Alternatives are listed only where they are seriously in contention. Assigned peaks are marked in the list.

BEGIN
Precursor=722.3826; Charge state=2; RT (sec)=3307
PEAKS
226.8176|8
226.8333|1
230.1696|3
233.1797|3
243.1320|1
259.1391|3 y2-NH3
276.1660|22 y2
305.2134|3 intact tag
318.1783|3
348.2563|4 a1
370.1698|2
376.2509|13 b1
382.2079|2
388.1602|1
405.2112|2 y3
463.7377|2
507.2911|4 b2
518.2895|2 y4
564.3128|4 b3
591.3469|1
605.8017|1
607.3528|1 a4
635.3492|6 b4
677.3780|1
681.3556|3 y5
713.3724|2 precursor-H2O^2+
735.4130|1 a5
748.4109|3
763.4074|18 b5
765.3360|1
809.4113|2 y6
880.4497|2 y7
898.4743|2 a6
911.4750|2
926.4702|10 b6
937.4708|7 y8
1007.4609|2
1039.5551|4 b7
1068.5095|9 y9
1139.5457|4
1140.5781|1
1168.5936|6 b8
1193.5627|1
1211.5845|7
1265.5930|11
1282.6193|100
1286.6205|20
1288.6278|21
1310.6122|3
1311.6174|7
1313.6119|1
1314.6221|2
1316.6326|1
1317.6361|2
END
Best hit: [TMTpro]-AMGAQYLETR
Confidence in the match: high
Share of listed intensity explained: 37% | From protein: Poxvirus G6 (Bd3605, Q6MHE4) | Order not shown by the fragments: T9-R10

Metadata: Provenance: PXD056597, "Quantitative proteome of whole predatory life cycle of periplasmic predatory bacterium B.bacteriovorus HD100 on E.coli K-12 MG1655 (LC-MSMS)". Taxon: Bdellovibrio bacteriovorus HD100. Sample details: strain: HD100 and K-12 MG1655; material: cell pellet; genotype: wild type; medium: Ca/HEPES buffer. The protein sample was treated with trypsin for digestion. What were the spectra measured on? Orbitrap Fusion Lumos.